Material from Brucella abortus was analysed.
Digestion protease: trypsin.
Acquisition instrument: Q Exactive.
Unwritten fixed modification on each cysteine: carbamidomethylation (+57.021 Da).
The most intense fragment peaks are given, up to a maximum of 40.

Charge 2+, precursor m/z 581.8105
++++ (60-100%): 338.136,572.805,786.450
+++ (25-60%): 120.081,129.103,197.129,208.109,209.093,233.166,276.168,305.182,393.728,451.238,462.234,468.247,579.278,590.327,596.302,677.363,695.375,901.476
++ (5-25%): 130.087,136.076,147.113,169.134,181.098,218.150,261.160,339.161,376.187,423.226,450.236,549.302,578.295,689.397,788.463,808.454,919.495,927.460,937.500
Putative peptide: QPELVQYSAK (prob. 0.99)
Elemental formula: C52H83N13O17
Monoisotopic mass: 1161.6030 Da
Share of listed intensity explained: 54%
Cleavages seen: 8 of 9
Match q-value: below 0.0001
Source protein: L,D-TPase catalytic domain-containing protein (BruAb1_0586, Q57EH0)
Species: Brucella abortus
Precursor neutral mass: 1161.606 Da
Fragment ions: 338.14 b3-NH3, 572.81 precursor-H2O²⁺, 695.38 b6, 596.30 y5, 468.25 b4, 129.10 y1-H2O, 677.36 b6-H2O, 209.09 b2-NH3, 305.18 y3, 208.11 b2-H2O, 579.28 y5-NH3, 147.11 y1, 937.50 y8, 218.15 y2, 130.09 y1-NH3, 927.46 b8-H2O, 808.45 y7, 549.30 b5-H2O, 919.50 y8-H2O, 578.30 y5-H2O, 136.08 imm Y, 450.24 b4-H2O